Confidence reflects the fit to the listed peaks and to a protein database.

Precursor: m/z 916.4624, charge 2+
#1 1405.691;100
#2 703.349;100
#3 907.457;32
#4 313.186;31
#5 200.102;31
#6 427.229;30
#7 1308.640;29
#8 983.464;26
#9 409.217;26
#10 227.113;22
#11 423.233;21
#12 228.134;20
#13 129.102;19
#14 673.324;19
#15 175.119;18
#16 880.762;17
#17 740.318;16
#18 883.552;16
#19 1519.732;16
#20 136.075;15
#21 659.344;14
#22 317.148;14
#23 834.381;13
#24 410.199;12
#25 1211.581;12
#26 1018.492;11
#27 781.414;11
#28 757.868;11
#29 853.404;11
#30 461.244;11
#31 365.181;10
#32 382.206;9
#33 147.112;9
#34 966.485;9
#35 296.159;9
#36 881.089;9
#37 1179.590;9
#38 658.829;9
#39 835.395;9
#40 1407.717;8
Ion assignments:
- y14, 1405.691
- y14²⁺, 703.349
- precursor-H2O²⁺, 907.457
- b3, 313.186
- b2, 200.102
- b4, 427.229
- y13, 1308.640
- b4-H2O, 409.217
- y2, 227.113
- y4, 423.233
- internal LN, 228.134
- y7, 740.318
- y15, 1519.732
- b4-NH3, 410.199
- y12, 1211.581
- y8, 853.404
- y9, 966.485
- b3-NH3, 296.159
- y8-H2O, 835.395
Assignment: QALNPPSSALIDSDPVHA
Certainty: 99%
Alternative assignments: none
Chemical formula: C79H126N22O28; Calculated monoisotopic mass: 1830.9112 Da; Mass error: -0.5 ppm; Intensity explained: 66%; Backbone bonds with an ion: 10 of 17; Observed mass: 1830.910 Da

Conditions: Recorded for this sample: organism: Synechococcus; treatment: cyanophage infection. The protease used was trypsin. The fragmentation method was HCD, and the measurements were made on Q Exactive.